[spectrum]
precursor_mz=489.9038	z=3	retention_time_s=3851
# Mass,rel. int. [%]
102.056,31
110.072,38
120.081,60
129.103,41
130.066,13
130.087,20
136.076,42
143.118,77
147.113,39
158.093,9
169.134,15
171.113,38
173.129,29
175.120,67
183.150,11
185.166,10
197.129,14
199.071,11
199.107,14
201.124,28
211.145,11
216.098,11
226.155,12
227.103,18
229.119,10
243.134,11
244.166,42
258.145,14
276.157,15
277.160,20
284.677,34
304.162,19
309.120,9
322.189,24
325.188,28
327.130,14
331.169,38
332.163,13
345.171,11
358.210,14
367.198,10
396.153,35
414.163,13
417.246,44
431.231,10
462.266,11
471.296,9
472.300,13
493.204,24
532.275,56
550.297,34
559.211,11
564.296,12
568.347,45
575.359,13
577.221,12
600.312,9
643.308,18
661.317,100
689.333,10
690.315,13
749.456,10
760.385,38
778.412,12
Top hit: ESQSYLVEDLER [99%]
Theoretical neutral mass: 1466.6889 Da; Mass error: +0.5 ppm; Share of listed intensity explained: 31%; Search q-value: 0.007; Protein match: Apoptosis-associated speck-like protein containing a CARD (PYCARD, Q9ULZ3); Protein positions: 183-194; Organism: Homo sapiens; Measured neutral mass: 1466.690 Da
Fragment annotation: y1 (175.120), y2 (304.162), y3 (417.246), y4 (532.275), y5 (661.317), y6 (760.385), y1-NH3 (158.093), y5-H2O (643.308), b2-H2O (199.071), b3-H2O (327.130), b4-H2O (414.163), b6-H2O (690.315), a1 (102.056), imm. Y (136.076)

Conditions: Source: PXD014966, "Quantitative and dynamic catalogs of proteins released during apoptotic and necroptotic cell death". The sample comes from Homo sapiens. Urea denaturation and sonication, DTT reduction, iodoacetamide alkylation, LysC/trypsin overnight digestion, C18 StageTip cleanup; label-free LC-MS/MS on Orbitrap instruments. Sample conditions: time: 7 h; method: label-free. Digest: trypsin. The technique used to fragment the peptides was HCD.